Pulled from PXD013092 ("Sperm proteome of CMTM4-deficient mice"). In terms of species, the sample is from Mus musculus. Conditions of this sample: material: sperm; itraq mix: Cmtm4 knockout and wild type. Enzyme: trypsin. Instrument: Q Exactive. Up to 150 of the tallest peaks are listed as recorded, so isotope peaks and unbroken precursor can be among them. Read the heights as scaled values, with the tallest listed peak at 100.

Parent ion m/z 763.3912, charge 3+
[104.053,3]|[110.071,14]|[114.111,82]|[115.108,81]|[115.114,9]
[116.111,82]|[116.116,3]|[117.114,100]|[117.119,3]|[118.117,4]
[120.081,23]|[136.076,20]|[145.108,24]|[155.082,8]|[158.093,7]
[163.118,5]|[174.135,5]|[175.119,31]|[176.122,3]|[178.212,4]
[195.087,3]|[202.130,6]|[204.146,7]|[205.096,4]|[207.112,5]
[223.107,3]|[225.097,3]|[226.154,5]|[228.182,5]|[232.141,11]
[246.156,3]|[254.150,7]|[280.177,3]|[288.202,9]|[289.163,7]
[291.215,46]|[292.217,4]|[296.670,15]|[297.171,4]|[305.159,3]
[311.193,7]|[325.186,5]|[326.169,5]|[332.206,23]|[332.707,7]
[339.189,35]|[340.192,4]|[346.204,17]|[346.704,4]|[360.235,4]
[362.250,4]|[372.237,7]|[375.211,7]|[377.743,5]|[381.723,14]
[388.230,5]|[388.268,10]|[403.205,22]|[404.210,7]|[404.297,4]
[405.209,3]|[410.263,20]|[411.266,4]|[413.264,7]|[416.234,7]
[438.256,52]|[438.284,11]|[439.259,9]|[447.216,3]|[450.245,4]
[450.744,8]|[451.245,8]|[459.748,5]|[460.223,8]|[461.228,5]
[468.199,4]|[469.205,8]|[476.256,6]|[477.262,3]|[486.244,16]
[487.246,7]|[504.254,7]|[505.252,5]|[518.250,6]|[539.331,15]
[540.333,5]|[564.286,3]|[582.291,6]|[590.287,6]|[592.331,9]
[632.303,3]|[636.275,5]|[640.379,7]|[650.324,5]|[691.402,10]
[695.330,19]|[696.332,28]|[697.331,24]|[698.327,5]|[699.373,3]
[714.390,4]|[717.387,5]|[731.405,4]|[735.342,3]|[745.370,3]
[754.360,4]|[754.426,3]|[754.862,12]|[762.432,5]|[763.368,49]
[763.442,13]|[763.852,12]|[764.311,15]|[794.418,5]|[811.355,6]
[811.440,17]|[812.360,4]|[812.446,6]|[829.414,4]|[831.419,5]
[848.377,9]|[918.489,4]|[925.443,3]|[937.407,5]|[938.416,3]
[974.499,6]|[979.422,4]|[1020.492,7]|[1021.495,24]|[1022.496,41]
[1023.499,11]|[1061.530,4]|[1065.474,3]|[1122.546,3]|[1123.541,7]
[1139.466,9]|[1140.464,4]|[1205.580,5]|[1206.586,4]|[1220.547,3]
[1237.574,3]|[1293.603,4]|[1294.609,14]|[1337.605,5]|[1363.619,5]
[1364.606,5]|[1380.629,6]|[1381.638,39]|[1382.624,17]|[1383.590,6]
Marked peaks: y1 291.215; y2 438.284; y3 539.331; y4 640.379; y5 754.426; y6 811.440; y7 974.499; y8 1061.530; y10 1205.580; b1 202.130; b2 339.189; b3 438.256; b5 592.331; b5++ 296.670; b6 691.402; b6++ 346.204; b7++ 381.723; y6-NH3 794.418; y13-H2O++ 754.862; b8-H2O++ 416.234; b9-H2O 918.489; b9-H2O++ 459.748; a1 174.135; a2 311.193; a3 410.263; VPG internal 254.150; PGVA internal 325.186; imm. H 110.071; imm. F 120.081; imm. Y 136.076; cleaved tag 145.108; tag reporter 114.111; tag reporter 115.108; tag reporter 115.114; tag reporter 116.111; tag reporter 116.116; tag reporter 117.114; tag reporter 117.119; tag reporter M+1 118.117; y1 M+1 292.217; b5++ M+1 297.171; b2 M+1 340.192; b6++ M+1 346.704; a3 M+1 411.266; b3 M+1 439.259; y3 M+1 540.333; y6 M+1 812.446; y10 M+1 1206.586
Rank 1: [iTRAQ4plex]-GHVPGVASSFGSSYGNTTFK[iTRAQ4plex]
Estimated probability: 0.99
Alternatives: none close
Modifications: an iTRAQ 4-plex tag on the N-terminus and an iTRAQ 4-plex tag on K20 | Formula: C97[13C]6H154N26[15N]2O31 | Theoretical neutral mass: 2287.1477 Da | Explained intensity: 50% | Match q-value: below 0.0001 | Neutral mass: 2287.152 Da | Residues whose order the peaks leave open: P4-G5, S8-F10, G11-S12